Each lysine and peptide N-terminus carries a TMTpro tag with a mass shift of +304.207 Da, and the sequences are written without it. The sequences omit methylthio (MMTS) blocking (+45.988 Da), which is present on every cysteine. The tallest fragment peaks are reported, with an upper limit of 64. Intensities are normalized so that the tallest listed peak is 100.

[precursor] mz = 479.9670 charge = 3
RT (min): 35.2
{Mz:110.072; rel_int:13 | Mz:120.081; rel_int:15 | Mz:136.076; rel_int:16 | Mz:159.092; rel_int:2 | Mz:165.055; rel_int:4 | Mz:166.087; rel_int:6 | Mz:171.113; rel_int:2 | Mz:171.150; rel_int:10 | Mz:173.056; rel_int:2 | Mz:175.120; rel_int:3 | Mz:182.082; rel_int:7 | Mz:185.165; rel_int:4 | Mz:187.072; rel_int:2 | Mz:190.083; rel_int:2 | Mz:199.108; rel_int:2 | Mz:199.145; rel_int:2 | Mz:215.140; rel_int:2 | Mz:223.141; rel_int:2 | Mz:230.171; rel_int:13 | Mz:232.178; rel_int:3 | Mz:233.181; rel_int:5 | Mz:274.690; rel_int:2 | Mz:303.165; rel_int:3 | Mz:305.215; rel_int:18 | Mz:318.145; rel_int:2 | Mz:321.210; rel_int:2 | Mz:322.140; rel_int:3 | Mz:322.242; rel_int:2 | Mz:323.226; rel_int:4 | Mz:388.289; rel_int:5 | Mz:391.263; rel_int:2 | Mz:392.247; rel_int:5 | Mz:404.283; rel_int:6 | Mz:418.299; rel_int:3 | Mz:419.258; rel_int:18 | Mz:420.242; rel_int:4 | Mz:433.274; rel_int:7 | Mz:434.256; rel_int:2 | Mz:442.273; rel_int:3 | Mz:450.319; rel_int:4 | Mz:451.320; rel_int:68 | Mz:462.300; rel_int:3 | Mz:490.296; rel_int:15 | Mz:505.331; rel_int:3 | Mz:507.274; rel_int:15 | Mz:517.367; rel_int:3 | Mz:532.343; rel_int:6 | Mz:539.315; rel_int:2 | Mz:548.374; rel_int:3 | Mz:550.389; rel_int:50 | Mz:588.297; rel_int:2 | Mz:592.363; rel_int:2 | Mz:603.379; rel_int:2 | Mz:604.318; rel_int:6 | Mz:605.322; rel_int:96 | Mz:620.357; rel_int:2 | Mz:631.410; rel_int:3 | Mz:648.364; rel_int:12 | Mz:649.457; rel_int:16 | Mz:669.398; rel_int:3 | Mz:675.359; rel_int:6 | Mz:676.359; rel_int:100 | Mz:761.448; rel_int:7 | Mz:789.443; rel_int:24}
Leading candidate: NADAIVVK
Probability: 99%
Elemental formula: C52[13C]14H114N12[15N]4O18; Calculated monoisotopic mass: 1436.8848 Da; Explained intensity: 67%; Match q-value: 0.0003; Protein: Staphylococcal nuclease domain-containing protein 1 (SND1, Q7KZF4); Location: 352-359; Observed mass: 1436.879 Da
Interpreted peaks: 171.150 (internal VV-CO); 187.072 (internal AD); 199.145 (internal VV); 305.215 (intact tag); 391.263 (a1); 419.258 (b1); 451.320 (y1); 462.300 (a2); 490.296 (b2); 550.389 (y2); 588.297 (b3-NH3); 605.322 (b3); 648.364 (a4); 649.457 (y3); 676.359 (b4); 761.448 (a5); 789.443 (b5)

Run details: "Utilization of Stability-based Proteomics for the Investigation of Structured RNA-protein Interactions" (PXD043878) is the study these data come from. Taxon: Homo sapiens. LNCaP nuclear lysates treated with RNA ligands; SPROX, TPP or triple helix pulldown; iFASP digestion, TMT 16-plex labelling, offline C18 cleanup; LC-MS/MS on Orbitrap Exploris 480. Experimental condition: strain: LNCaP; material: nuclear lysate. Cleaved with trypsin. MS instrument: Orbitrap Exploris 480 | fragmentation: HCD.